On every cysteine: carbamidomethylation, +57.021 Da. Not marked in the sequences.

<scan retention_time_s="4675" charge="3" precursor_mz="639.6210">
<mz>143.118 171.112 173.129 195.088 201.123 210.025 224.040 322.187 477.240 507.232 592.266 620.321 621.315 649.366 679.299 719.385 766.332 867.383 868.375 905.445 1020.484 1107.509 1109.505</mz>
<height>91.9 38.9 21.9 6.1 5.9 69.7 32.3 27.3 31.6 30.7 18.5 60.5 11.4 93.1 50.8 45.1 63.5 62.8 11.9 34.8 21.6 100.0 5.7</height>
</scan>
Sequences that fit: {"VTSFSEEAAQTSSDSNTR": "90%"}
Modifications: none
Mass error: +0.8 ppm
Explained intensity: 27%
Cleavages seen: 6 of 17
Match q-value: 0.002
Protein: ATP-dependent protease ATPase subunit HslU (hslU, Q88D27)
Precursor neutral mass: 1915.841 Da
Residues whose order the peaks leave open: V1-T2, S3-Q10, S15-R18
Matched peaks: 173.129 a(2) | 201.123 b(2) | 477.240 y(4) | 592.266 y(5) | 679.299 y(6) | 766.332 y(7) | 867.383 y(8)

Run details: The biological source of the sample is Pseudomonas putida KT2440. Sample details: strain: PaW85 (KT2440 isogenic); material: whole cells; genotype: truA deletion; medium: M9 glucose + casamino acids; time: mid-log phase. The digestion used trypsin. Instrument = LTQ Orbitrap XL.